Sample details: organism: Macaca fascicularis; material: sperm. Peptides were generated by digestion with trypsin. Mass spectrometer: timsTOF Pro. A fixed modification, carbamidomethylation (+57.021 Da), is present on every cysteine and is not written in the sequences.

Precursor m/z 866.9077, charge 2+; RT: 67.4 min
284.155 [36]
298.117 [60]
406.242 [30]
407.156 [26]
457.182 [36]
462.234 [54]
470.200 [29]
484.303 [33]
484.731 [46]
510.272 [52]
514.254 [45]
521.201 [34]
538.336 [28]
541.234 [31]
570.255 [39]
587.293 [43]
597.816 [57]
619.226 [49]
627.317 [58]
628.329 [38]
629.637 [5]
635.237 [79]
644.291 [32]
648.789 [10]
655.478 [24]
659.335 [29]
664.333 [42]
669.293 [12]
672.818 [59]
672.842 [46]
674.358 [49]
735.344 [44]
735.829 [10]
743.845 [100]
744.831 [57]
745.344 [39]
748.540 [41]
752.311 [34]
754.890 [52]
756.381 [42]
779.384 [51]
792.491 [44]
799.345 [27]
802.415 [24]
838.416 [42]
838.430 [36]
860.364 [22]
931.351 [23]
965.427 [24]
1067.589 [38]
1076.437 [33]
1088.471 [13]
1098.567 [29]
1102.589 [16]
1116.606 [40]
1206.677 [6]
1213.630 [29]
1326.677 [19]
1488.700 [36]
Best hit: IPSITDPNFINNCLD 0.75
Marked peaks: 407.156 [y3]; 521.201 [y4]; 635.237 [y5]; 838.430 [b8]; 1098.567 [b10]; 1326.677 [b12]; 1088.471 [y9-H2O]